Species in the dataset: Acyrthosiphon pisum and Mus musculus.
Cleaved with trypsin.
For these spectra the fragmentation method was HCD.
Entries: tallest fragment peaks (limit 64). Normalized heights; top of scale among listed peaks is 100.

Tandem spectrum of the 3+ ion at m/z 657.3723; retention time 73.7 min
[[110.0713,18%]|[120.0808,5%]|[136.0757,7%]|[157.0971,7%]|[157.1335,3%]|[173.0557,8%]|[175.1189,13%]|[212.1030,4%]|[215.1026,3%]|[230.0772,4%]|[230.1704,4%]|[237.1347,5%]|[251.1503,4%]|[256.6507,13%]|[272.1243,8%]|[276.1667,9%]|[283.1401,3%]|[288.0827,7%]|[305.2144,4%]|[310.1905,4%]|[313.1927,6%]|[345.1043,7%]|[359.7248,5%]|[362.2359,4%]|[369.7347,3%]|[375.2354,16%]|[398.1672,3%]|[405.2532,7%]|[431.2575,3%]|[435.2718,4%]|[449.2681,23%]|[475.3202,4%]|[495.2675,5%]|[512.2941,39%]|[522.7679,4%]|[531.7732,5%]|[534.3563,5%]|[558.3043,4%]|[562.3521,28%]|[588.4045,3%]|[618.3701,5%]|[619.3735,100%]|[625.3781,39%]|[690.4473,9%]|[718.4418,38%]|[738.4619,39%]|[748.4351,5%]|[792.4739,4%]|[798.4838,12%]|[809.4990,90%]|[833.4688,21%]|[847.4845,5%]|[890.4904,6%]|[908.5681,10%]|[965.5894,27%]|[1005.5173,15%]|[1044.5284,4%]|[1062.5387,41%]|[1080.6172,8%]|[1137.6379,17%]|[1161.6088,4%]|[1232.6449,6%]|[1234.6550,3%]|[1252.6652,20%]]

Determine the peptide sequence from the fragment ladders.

Precursor at m/z 657.3723 and 3+, hence neutral mass 1969.095 Da.

The y ladder begins at 19.018 (water plus a proton) and is read from the C-terminus:
y1 175.1189: +156.1011 = R
y2 276.1667: +101.0478 = T
y3 375.2354: +99.0687 = V
y4 512.2941: +137.0587 = H
y5 625.3781: +113.0840 = L/I
y6 738.4619: +113.0838 = L/I
y7 809.4990: +71.0371 = A
y8 908.5681: +99.0691 = V
y9 965.5894: +57.0213 = G
y10 1080.6172: +115.0278 = D
y11 1137.6379: +57.0207 = G
y12 1252.6652: +115.0273 = D
The last y ion falls 717.44 short of MH+, which corresponds to a gap of unknown composition

In the b series, reading runs from the N-terminus and begins at a proton (1.007):
b1 362.2359: +361.2286 = G with the terminal +304.21
b2 449.2681: +87.0322 = S
b3 562.3521: +113.0840 = L/I
b4 619.3735: +57.0214 = G
b5 718.4418: +99.0683 = V
b6 833.4688: +115.0270 = D
b7 890.4904: +57.0216 = G
b8 1005.5173: +115.0269 = D
b9 1062.5387: +57.0214 = G
b10 1161.6088: +99.0701 = V
b11 1232.6449: +71.0361 = A

Peptide matched to the spectrum: [TMTpro]-GSLGVDGDGVALLHVTR, computed mass 1969.092 Da. Telling L from I takes more than these masses.

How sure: 0.99
Fragment annotation: 175.1189 (y1), 276.1667 (y2), 375.2354 (y3), 512.2941 (y4), 256.6507 (y4 2+), 625.3781 (y5), 313.1927 (y5 2+), 738.4619 (y6), 369.7347 (y6 2+), 809.4990 (y7), 405.2532 (y7 2+), 908.5681 (y8), 965.5894 (y9), 1080.6172 (y10), 1137.6379 (y11), 1252.6652 (y12), 362.2359 (b1), 449.2681 (b2), 562.3521 (b3), 619.3735 (b4), 718.4418 (b5), 833.4688 (b6), 890.4904 (b7), 1005.5173 (b8), 1062.5387 (b9), 1161.6088 (b10), 1232.6449 (b11), 495.2675 (y4-NH3), 792.4739 (y7-NH3), 1234.6550 (y12-H2O), 431.2575 (b2-H2O), 1044.5284 (b9-H2O), 534.3563 (a3), 690.4473 (a5), 157.0971 (int(GV)), 173.0557 (int(DG)), 215.1026 (int(VD)), 230.0772 (int(GDG)), 237.1347 (int(HV)), 251.1503 (int(LH)), 272.1243 (int(GVD)), 288.0827 (int(DGD)), 345.1043 (int(DGDG)), 435.2718 (int(ALLH)), 110.0713 (immonium H), 305.2144 (intact tag)